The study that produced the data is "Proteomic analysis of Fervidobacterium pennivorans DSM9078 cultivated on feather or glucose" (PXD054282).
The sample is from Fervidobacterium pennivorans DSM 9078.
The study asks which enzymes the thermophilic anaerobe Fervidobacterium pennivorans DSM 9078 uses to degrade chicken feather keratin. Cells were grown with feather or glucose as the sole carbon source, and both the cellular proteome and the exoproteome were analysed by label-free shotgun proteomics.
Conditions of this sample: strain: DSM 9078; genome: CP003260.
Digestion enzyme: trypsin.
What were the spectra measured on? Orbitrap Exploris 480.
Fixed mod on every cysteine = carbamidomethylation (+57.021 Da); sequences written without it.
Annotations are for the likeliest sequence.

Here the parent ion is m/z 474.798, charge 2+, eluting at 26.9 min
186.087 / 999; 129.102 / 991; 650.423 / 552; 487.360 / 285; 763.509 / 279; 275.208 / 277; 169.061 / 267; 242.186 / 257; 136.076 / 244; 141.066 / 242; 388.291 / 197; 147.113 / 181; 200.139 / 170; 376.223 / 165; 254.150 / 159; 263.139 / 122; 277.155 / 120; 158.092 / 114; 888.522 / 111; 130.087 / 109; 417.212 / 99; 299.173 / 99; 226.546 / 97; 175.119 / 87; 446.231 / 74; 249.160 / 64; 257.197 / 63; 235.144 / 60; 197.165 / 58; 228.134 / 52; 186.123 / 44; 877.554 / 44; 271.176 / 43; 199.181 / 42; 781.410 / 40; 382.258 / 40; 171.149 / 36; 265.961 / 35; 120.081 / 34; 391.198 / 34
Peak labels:
b2 186.087
y1-H2O 129.102
y5 650.423
y4 487.360
y6 763.509
y2 275.208
b2-NH3 169.061
int(LK) 242.186
imm. Y 136.076
y3 388.291
y1 147.113
int(NI-CO) 200.139
int(IYV) 376.223
int(YV) 263.139
int(IY) 277.155
a2 158.092
y1-NH3 130.087
b3 299.173
int(IY-CO) 249.160
y2-H2O 257.197
int(YV-CO) 235.144
int(NI) 228.134
y7 877.554
a3 271.176
y6 2+ 382.258
int(NIY) 391.198
Possible sequences:
1. ANIYVLKK: 0.99
Modifications: none; Chemical formula: C45H77N11O11; Calculated monoisotopic mass: 947.5804 Da; Explained intensity: 83%; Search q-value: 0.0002; Protein's organism: Fervidobacterium pennivorans; Observed mass: 947.581 Da; Order taken from the database: none